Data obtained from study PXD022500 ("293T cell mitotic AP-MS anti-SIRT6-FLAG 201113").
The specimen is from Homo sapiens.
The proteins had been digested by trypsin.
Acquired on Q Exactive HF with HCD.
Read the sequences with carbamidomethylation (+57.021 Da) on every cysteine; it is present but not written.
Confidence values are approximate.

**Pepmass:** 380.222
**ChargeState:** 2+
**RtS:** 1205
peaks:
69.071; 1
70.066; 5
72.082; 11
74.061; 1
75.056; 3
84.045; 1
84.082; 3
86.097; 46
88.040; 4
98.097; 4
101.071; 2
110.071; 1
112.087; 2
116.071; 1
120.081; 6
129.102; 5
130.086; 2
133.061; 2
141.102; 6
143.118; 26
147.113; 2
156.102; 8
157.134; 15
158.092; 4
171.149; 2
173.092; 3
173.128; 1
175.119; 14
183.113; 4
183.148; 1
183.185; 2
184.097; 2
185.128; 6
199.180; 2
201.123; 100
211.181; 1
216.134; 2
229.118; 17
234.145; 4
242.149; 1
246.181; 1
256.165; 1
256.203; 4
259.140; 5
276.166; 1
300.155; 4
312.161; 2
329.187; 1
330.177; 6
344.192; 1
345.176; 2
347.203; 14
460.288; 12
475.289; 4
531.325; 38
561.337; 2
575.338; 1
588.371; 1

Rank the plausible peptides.
1. DIAIATR: 0.98

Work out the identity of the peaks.
74.061 [Imm-T], 86.097 [Imm-L/I], 88.040 [a1], 112.087 [Imm-R-NH3], 157.134 [internal-IA-CO], 158.092 [y1-NH3], 173.092 [internal-AT], 175.119 [y1], 185.128 [internal-IA], 201.123 [a2], 229.118 [b2], 256.165 [internal-AIA], 259.140 [y2-NH3], 276.166 [y2], 300.155 [b3], 330.177 [y3-NH3], 347.203 [y3], 460.288 [y4], 531.325 [y5]